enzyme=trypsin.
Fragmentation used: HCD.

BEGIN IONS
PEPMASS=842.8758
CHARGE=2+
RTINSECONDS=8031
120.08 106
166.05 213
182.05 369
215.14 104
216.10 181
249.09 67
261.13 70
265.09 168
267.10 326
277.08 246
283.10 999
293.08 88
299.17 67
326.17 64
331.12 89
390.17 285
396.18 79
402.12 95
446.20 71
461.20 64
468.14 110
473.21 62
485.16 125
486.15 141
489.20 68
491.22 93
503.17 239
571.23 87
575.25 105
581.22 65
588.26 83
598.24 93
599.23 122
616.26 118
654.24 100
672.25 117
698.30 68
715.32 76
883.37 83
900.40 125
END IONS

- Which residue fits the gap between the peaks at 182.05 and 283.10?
  Difference 101.05, in line with threonine (T) (residue mass 101.05).

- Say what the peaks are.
  182.05 [y1], 283.10 [y2], 396.18 [y3], 672.25 [y5], 216.10 [b2], 331.12 [b3], 503.17 [b5], 616.26 [b6], 715.32 [b7], 900.40 [b9], 265.09 [y2-18], 654.24 [y5-18], 485.16 [b5-18], 486.15 [b5-17], 598.24 [b6-18], 599.23 [b6-17], 698.30 [b7-17], 883.37 [b9-17], 588.26 [a6], 215.14 [int(LT)], 249.09 [int(M[Oxidation]E-28)], 261.13 [int(IM[Oxidation])], 277.08 [int(M[Oxidation]E)], 299.17 [int(NAI)], 390.17 [int(IM[Oxidation]E)], 402.12 [int(NDGD)], 446.20 [int(NAIM[Oxidation])], 461.20 [int(AIM[Oxidation]E)], 491.22 [int(M[Oxidation]ELT)]

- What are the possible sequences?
  TNDGDIVNAIM[Oxidation]ELTM[Dioxidation] (probable)

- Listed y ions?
  y1, y2, y3 and y5.

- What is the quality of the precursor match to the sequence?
  Expected m/z 842.8739; deviation +2.3 ppm.